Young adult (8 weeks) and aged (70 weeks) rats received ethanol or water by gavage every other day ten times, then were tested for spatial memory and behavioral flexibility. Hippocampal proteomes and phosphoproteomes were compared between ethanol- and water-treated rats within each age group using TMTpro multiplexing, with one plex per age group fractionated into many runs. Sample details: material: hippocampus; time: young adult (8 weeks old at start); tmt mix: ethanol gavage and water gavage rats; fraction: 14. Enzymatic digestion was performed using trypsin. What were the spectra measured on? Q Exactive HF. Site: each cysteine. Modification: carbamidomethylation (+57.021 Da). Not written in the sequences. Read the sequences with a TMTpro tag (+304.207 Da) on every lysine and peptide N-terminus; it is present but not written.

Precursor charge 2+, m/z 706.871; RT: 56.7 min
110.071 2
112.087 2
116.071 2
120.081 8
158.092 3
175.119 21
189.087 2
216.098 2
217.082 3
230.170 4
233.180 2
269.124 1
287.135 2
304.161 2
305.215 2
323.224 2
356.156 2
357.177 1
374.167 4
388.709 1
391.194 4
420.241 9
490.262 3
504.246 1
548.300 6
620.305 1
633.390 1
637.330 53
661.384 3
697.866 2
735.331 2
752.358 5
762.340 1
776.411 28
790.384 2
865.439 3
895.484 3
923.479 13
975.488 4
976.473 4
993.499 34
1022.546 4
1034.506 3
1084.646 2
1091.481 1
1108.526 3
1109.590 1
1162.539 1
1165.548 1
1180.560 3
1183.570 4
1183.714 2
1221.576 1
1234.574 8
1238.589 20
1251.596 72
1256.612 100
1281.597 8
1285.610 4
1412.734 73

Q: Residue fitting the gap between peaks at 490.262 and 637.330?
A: The observed gap, 147.068, agrees with the residue mass of phenylalanine (F), 147.068.

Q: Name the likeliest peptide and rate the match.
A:
1. DQLDFVSER, almost certain

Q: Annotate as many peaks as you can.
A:
| m/z | ion |
|---|---|
| 1412.734 | prec |
| 637.330 | y5 |
| 993.499 | y8 |
| 776.411 | b4 |
| 175.119 | y1 |
| 923.479 | b5 |
| 420.241 | b1 |
| 120.081 | imm(F) |
| 548.300 | b2 |
| 752.358 | y6 |
| 976.473 | y8-NH3 |
| 374.167 | y3-NH3 |
| 975.488 | y8-H2O |
| 391.194 | y3 |
| 1022.546 | b6 |
| 661.384 | b3 |
| 865.439 | y7 |
| 158.092 | y1-NH3 |
| 490.262 | y4 |
| 895.484 | a5 |
| 735.331 | y6-NH3 |
| 304.161 | y2 |
| 697.866 | prec-H2O++ |
| 112.087 | imm(R-NH3) |
| 305.215 | cleaved tag |
| 287.135 | y2-NH3 |
| 620.305 | y5-NH3 |
| 357.177 | int(QLD) |
| 633.390 | a3 |
| 504.246 | int(QLDF) |

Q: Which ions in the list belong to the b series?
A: b1, b2, b3, b4, b5 and b6.

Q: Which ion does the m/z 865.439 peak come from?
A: m/z 865.439 is y7: the last 7 residues (LDFVSER), charge 1+.

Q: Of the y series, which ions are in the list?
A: y1, y2, y3, y4, y5, y6, y7 and y8.

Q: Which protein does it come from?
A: Dmx-like 2 (Dmxl2, F1M3W5), residues 1923 to 1931.